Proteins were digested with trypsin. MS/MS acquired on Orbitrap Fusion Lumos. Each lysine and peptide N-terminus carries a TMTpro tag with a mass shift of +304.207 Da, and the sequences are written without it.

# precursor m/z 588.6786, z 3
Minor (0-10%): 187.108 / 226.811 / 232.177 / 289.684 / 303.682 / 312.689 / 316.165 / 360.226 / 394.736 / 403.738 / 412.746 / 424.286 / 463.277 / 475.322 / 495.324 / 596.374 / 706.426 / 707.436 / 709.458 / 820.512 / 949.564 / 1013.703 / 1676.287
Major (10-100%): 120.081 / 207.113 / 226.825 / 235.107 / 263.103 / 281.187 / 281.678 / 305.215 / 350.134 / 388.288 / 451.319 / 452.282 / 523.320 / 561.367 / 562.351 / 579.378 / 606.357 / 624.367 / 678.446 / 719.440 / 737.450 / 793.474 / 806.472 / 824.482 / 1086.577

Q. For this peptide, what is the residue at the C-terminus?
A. Lysine (K)

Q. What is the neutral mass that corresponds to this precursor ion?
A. With 1.00728 as the proton mass, (m/z − 1.00728) × 3 = 1763.014 Da.

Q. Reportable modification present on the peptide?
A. No modifications to list.

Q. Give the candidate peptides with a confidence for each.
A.
1. FATLSFDVQK | 99%

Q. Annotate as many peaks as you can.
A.
| m/z | ion |
|---|---|
| 451.319 | y1 |
| 579.378 | y2 |
| 678.446 | y3 |
| 793.474 | y4 |
| 452.282 | b1 |
| 523.320 | b2 |
| 624.367 | b3 |
| 737.450 | b4 |
| 824.482 | b5 |
| 1086.577 | b7 |
| 561.367 | y2-H2O |
| 562.351 | y2-NH3 |
| 281.678 | y2-NH3++ |
| 606.357 | b3-H2O |
| 719.440 | b4-H2O |
| 806.472 | b5-H2O |
| 424.286 | a1 |
| 495.324 | a2 |
| 596.374 | a3 |
| 709.458 | a4 |
| 207.113 | internal SF-CO |
| 235.107 | internal SF |
| 263.103 | internal FD |
| 350.134 | internal SFD |
| 120.081 | Imm-F |
| 305.215 | cleaved tag |

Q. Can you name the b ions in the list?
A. b1, b2, b3, b4, b5 and b7.

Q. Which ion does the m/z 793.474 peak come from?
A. For m/z 793.474, the assignment is y4: the last 4 residues (DVQK), charge 1+.

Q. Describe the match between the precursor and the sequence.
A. Error +1.4 ppm vs. calculated m/z 588.6778.

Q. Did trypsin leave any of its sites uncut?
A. None.